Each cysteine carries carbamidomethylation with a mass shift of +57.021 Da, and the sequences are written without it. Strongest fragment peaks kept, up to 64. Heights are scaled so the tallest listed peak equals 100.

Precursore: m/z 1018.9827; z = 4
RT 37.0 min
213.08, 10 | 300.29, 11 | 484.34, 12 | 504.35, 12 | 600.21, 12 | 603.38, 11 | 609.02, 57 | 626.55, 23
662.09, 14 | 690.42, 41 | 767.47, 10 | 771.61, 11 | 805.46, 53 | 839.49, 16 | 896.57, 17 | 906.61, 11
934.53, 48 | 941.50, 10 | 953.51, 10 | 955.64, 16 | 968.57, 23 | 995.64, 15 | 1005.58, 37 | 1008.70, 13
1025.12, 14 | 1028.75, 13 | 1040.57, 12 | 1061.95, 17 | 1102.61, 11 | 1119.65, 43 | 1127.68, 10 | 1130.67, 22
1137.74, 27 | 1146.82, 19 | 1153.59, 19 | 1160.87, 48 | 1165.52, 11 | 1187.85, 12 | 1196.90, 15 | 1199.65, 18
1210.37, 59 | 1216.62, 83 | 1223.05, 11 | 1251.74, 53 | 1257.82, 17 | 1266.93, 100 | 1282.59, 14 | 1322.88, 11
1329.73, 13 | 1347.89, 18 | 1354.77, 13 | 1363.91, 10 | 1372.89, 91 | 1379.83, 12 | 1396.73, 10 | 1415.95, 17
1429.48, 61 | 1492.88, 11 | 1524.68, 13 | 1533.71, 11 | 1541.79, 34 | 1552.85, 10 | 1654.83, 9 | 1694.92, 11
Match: LGELAPDKLAELEAEDEEDDHVLPDLPNAEDGEVVMR (high)
Elemental formula: C173H274N44O67S
Theoretical neutral mass: 4071.9107 Da
Backbone bonds with an ion: 17 of 36
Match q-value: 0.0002
Stretches of unproven order: L1-E3, L4-A5, P6-A10, L12-E13, A14-D16, E17-H21, P24-D25, G32-E33, V34-R37
Fragment assignments: b3 (300.29), b5 (484.34), y4 (504.35), y11++ (609.02), y6 (690.42), y14++ (771.61), y7 (805.46), y8 (934.53), b26+++ (953.51), y9 (1005.58), b10 (1008.70), y10-NH3 (1102.61), y10 (1119.65), b11 (1137.74), b21++ (1160.87), y11-NH3 (1199.65), b22++ (1210.37), y11 (1216.62), b23-H2O++ (1257.82), b23++ (1266.93), y12 (1329.73), y24++ (1347.89), b25-H2O++ (1363.91), b25++ (1372.89), b13 (1379.83), b26++ (1429.48), y14 (1541.79), y15 (1654.83), b16 (1694.92)

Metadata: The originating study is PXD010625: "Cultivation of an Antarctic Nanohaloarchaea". Experimental condition: run type: fraction series; organism: Candidatus Nanohaloarchaeum antarcticus with Halorubrum lacusprofundi (enrichment co-culture); material: cells (whole cell protein extract); extract: SDS-PAGE gel slice, in-gel trypsin digest; fraction: gel slice 52-95 kDa. Proteolytic enzyme: trypsin. Instrument | Orbitrap Fusion Lumos. Fragment masses are of low resolution, good to about 0.5 m/z.